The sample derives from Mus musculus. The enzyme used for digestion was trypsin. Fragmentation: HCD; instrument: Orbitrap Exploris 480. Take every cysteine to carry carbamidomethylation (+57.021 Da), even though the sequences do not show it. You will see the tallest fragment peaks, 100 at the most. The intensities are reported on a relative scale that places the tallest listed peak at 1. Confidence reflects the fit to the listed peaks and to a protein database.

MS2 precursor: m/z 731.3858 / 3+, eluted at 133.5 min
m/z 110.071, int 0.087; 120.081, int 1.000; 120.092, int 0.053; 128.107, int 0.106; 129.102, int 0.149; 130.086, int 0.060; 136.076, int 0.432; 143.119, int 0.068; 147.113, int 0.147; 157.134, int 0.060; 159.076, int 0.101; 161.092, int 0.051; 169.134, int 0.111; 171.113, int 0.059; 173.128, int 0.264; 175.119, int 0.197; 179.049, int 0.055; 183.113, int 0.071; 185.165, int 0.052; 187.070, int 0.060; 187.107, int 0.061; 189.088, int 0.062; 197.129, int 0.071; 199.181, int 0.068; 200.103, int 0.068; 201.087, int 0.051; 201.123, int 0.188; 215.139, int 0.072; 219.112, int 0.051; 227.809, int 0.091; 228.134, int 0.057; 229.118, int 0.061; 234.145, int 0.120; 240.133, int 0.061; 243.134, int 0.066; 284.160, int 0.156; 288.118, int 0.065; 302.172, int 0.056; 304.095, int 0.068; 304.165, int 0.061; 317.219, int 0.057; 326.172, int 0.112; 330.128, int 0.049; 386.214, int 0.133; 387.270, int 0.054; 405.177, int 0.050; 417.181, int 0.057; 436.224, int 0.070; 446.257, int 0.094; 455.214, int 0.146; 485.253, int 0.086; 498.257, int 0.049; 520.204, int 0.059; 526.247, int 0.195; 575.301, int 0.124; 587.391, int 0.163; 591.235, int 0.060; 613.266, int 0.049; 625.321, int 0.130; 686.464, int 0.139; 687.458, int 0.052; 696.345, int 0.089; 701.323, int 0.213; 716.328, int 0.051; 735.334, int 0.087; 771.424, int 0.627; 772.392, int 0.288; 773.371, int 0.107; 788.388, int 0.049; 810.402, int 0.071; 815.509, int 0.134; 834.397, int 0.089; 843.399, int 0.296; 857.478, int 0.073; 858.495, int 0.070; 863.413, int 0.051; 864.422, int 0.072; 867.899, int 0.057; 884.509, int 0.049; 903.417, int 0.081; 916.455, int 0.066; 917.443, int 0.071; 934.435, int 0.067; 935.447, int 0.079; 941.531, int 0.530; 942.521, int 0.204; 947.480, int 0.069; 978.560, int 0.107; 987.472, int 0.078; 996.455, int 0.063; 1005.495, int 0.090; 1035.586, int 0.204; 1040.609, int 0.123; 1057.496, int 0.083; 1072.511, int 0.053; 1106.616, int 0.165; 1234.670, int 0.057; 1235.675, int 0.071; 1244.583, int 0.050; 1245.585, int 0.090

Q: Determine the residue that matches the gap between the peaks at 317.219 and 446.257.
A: It works out to 129.038, which fits glutamate (E) (residue mass 129.043).

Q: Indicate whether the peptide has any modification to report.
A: No, nothing to report.

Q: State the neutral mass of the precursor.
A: Taking the proton mass 1.00728 off the m/z and then multiplying by 3 gives 2191.136 Da.

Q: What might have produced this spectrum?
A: {"TSIIADDFAAFVGLPVEEAVK": "secure, 99%"}

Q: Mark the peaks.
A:
- y1, 147.113
- y3, 317.219
- y4, 446.257
- y5, 575.301
- y7, 771.424
- y7++, 386.214
- y8, 884.509
- y9, 941.531
- y10, 1040.609
- b2, 189.088
- b3, 302.172
- b8, 863.413
- b9, 934.435
- b10, 1005.495
- y1-H2O, 129.102
- y1-NH3, 130.086
- b3-H2O, 284.160
- b9-H2O, 916.455
- b10-H2O, 987.472
- a2, 161.092
- int. FVG, 304.165
- int. PVE, 326.172
- int. EEA, 330.128
- int. DFAA, 405.177
- int. PVEE, 455.214
- int. PVEEA, 526.247
- int. PVEEAV, 625.321
- imm F, 120.081
- b9 13C, 935.447

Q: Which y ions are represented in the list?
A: y1, y3, y4, y5, y7, y8, y9 and y10.